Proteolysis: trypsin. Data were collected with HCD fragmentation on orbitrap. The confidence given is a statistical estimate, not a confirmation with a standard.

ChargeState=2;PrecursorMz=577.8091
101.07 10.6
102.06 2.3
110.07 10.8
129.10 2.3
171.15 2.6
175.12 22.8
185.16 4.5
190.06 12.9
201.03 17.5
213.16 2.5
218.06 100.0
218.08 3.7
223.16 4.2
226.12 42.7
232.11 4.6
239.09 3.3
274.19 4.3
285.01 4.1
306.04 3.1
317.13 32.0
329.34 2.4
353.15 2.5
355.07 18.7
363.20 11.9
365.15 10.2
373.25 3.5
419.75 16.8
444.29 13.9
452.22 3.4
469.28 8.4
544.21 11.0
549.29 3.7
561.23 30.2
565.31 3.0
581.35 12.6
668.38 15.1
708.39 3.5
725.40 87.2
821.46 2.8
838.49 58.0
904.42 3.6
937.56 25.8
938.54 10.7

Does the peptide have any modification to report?
Yes, report carbamidomethylation on C2.

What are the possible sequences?
GC[+57.0215]VLGSHAVVR
Assignment confidence: high

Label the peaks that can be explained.
110.07 (H immonium); 175.12 (y1); 185.16 (int(VL-CO)); 190.06 (a2); 213.16 (int(VL)); 218.06 (b2); 274.19 (y2); 317.13 (b3); 363.20 (y7++); 373.25 (y3); 419.75 (y8++); 444.29 (y4); 469.28 (y9++); 549.29 (y10++); 581.35 (y5); 668.38 (y6); 725.40 (y7); 821.46 (y8-NH3); 838.49 (y8); 937.56 (y9)

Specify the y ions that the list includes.
y1, y2, y3, y4, y5, y6, y7, y8, y9 and y10.